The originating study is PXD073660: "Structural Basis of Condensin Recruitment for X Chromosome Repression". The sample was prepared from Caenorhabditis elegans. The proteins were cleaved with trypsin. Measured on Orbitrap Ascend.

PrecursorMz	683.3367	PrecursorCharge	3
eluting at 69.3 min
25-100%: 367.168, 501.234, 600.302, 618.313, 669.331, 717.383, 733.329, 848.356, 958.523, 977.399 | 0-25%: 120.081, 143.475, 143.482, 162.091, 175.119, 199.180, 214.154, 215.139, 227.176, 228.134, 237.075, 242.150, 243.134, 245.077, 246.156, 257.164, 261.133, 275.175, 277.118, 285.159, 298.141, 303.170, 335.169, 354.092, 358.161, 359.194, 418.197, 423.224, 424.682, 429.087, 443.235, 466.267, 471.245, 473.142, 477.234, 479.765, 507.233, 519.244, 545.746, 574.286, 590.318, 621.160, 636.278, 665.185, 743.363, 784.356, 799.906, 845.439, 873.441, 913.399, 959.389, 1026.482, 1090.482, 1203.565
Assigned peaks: 175.119 is y1, 246.156 is y2, 507.233 is y4, 636.278 is y5, 733.329 is y6, 367.168 is y6^2, 848.356 is y7, 424.682 is y7^2, 977.399 is y8, 1090.482 is y9, 545.746 is y9^2, 1203.565 is y10, 303.170 is b2, 418.197 is b3, 519.244 is b4, 618.313 is b5, 717.383 is b6, 845.439 is b7, 958.523 is b8, 443.235 is y4-CH4SO, 669.331 is y6-CH4SO, 335.169 is y6-CH4SO^2, 358.161 is y6-H2O^2, 784.356 is y7-CH4SO, 913.399 is y8-CH4SO, 959.389 is y8-H2O, 1026.482 is y9-CH4SO, 285.159 is b2-H2O, 501.234 is b4-H2O, 600.302 is b5-H2O, 162.091 is a1, 275.175 is a2, 590.318 is a5, 199.180 is int. LL-CO, 214.154 is int. QL-CO, 215.139 is int. LE-CO, 227.176 is int. LL, 228.134 is int. VQ, 242.150 is int. QL, 243.134 is int. LE, 245.077 is int. ED, 471.245 is int. LLED, 120.081 is immonium F
Peptide call: (ac)-FLDTVVQLLEDPENM(ox)AR 85%; else anything else 15%
Modified residues: acetylation on the N-terminus and oxidation on M15 | Molecular formula: C89H142N22O31S | Error: -2.4 ppm | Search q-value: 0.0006 | Precursor neutral mass: 2046.988 Da